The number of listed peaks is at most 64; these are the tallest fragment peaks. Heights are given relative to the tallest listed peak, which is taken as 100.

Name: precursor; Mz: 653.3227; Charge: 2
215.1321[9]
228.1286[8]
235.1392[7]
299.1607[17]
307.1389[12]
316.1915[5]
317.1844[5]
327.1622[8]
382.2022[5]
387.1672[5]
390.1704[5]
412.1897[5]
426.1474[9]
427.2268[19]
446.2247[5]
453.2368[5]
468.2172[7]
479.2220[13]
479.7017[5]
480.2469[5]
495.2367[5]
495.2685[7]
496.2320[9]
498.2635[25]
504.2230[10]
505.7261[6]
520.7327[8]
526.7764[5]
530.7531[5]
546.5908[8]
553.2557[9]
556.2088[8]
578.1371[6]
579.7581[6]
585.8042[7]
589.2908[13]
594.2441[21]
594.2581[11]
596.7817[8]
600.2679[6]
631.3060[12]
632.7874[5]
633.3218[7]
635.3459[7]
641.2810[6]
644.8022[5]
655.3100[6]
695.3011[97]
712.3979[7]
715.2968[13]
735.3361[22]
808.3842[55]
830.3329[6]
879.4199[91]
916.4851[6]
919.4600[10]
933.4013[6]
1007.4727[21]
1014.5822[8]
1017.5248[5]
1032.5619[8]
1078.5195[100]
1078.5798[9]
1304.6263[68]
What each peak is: 228.1286 is b2, 307.1389 is y2, 427.2268 is b4, 479.2220 is y4, 480.2469 is b5-H2O, 495.2367 is y9-H2O++, 498.2635 is b5, 530.7531 is y10-H2O++, 589.2908 is y11++, 594.2581 is y5, 644.8022 is parent-NH3++, 695.3011 is y6, 712.3979 is b7, 808.3842 is y7, 879.4199 is y8, 1007.4727 is y9, 1078.5195 is y10
Putative peptide: (cam)-AVAQAITDTAC(cam)K
Match probability: 80%
Observed mass: 1304.631 Da

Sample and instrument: The protein sample was treated with trypsin for digestion.